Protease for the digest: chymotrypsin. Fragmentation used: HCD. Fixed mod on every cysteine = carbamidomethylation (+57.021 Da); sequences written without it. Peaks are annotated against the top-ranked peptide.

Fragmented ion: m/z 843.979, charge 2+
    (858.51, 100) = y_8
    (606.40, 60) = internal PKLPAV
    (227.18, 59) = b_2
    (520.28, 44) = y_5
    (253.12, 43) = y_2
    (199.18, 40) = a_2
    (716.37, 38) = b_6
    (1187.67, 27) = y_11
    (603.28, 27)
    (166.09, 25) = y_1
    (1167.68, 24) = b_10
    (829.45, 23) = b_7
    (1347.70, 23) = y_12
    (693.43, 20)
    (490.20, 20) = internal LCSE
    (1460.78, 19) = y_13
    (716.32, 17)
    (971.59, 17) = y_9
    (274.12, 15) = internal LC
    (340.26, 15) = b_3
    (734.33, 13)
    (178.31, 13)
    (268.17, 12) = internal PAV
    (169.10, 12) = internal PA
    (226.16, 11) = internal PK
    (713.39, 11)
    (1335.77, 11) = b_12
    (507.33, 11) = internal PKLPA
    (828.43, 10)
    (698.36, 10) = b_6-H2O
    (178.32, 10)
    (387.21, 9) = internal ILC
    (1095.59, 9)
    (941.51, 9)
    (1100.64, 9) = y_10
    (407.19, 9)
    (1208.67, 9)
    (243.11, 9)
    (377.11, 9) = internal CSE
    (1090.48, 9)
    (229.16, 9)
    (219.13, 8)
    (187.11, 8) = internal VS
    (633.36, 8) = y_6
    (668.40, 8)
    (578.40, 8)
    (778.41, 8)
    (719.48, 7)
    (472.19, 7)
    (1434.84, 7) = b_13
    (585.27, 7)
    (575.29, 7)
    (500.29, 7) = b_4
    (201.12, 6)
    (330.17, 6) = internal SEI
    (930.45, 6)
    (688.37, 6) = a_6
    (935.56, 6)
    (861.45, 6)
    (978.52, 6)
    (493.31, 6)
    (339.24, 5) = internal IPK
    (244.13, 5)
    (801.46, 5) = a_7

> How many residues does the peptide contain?
The peptide has 15 residues.

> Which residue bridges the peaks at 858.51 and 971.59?
The observed gap, 113.08, agrees with the residue mass of leucine or isoleucine (L/I), 113.08.

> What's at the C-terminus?
Residue: phenylalanine (F).

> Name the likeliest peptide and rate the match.
IILCSEIPKLPAVSF
Probability correct: 0.99

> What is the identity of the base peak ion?
You are looking at y_8 at m/z 858.51, which corresponds to the last 8 residues (PKLPAVSF), charge 1+.

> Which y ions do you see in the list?
y1, y2, y5, y6, y8, y9, y10, y11, y12 and y13.